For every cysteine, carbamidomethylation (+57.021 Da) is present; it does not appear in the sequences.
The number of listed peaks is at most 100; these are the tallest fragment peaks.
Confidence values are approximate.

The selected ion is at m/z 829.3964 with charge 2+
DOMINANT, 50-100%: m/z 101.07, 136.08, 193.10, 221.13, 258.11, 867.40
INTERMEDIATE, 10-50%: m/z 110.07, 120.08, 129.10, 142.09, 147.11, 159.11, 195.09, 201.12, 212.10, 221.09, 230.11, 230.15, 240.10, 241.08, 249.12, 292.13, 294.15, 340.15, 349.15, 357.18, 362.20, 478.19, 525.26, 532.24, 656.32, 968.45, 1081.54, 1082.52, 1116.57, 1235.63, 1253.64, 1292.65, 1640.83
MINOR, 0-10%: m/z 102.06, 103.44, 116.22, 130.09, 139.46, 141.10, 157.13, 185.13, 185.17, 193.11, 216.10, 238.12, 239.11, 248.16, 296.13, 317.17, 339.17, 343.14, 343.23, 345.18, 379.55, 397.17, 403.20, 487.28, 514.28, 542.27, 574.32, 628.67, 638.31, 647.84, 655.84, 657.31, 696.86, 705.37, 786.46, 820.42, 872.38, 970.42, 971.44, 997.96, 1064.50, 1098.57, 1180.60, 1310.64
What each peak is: [(147.11, "y(1) +K"), (248.16, "y(2) +T"), (362.20, "y(3) +N"), (867.40, "y(7)"), (968.45, "y(8) +T"), (1081.54, "y(9) +I"), (1180.60, "y(10) +V"), (221.09, "b(2) +GY"), (349.15, "b(3) +Q"), (478.19, "b(4) +E"), (129.10, "y(1)-H2O"), (130.09, "y(1)-NH3"), (230.15, "y(2)-H2O"), (345.18, "y(3)-NH3"), (1064.50, "y(9)-NH3"), (193.10, "a(2)"), (339.17, "int QEV-H2O"), (357.18, "int QEV"), (101.07, "imm Q"), (102.06, "imm E"), (120.08, "imm F"), (136.08, "imm Y")]
Top candidate: GYQEVITPNM[Oxidation]FNTK
Reliability: 99%
Alternative assignments: none close
Formula: C73H112N18O24S
Calculated mass: 1656.7818 Da
Share of listed intensity explained: 45%
Backbone bonds with an ion: 9 of 13
From protein: Threonine--tRNA ligase, cytoplasmic (DASC09_049320, A0AAV5QSP4)
Residues: 367-380
Order not fixed by the main ion series: G1-Y2, P8-F11

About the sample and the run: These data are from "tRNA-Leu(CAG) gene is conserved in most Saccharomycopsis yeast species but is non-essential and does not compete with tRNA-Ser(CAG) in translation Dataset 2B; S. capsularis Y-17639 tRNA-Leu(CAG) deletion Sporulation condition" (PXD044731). The sample is from Saccharomycopsis capsularis. Conditions of this sample: strain: NRRL Y-17639; genotype: tRNA-Leu(CAG) deletion; material: cells; treatment: sporulation condition; medium: YM agar; time: 24 days at 25 °C. The digesting enzyme was trypsin. Source instrument: Q Exactive. Multiply charged fragments may be listed at their singly charged m/z, since the data were charge-deconvoluted.